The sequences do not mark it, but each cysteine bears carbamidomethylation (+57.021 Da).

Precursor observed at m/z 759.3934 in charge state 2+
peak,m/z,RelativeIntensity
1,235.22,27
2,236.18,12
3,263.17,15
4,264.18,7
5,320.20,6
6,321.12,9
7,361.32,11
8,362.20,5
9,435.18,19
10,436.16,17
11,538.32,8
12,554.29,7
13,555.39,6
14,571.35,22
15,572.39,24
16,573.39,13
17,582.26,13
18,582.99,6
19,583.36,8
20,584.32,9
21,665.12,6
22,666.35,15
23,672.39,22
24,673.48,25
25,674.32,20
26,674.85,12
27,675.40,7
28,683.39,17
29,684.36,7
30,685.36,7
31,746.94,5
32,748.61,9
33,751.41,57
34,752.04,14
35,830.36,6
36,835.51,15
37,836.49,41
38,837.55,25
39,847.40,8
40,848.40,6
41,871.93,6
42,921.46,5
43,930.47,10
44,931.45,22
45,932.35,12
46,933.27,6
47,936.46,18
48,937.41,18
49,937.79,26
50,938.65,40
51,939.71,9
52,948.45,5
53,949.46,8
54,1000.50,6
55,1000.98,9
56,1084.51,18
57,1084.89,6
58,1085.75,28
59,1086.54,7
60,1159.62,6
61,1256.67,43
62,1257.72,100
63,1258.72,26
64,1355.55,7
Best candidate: YVGDFTYTPITIK, probability 99%
Precursor error: -6.0 ppm | Cleavages seen: 8 of 12 | From protein: Peptidase A1 domain-containing protein (AB1Y20_018108, A0AB34JQ00) | Position in protein: 535-547 | Precursor neutral mass: 1516.772 Da
Annotated peaks:
235.22: a2
571.35: y5
672.39: y6
435.18: b4
936.46: y8
683.39: b6
263.17: b2
835.51: y7
582.26: b5
361.32: y3
684.36: b6 isotope
320.20: b3

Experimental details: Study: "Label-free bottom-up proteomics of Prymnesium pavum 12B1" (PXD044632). Organism(s): Prymnesium parvum. Recorded for this sample: strain: 12B1; material: lyophilized cell pellet; extract: tryptic peptides (urea/SDS lysate). The protease here was trypsin. Measured on Orbitrap Fusion (CID). Fragment m/z values are accurate only to about 0.5.